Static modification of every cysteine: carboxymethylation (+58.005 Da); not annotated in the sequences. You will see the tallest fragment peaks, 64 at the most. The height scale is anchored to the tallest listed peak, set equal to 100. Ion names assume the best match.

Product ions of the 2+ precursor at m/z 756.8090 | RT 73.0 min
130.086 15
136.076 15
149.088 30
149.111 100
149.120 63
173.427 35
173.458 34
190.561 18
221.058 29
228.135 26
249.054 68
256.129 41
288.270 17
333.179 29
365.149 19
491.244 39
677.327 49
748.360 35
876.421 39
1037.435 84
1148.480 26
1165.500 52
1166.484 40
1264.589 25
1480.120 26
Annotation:
- 333.179: y3
- 491.244: y5
- 677.327: y6
- 748.360: y7
- 876.421: y8
- 1037.435: y9
- 1165.500: y10
- 249.054: b2
- 130.086: y1-NH3
- 1148.480: y10-NH3
- 221.058: a2
- 228.135: internal VQ
Suggested sequence: SCVQCQAWGTGEK
Certainty: 99%
PTMs: only the fixed ones | Theoretical neutral mass: 1511.6021 Da | Precursor error: +0.9 ppm | Backbone bonds with an ion: 8 of 12 | Protein: Integrin beta-4 (Itgb4, A2A863) | Residues: 633-645 | Organism: Mus musculus | Precursor neutral mass: 1511.603 Da | Residues the ladder does not order: S1-C2, G9-T10, G11-K13

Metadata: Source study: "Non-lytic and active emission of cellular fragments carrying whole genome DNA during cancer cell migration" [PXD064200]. The sample was sourced from Mus musculus. Peptides were produced with trypsin as the protease. Instrument = Orbitrap Fusion.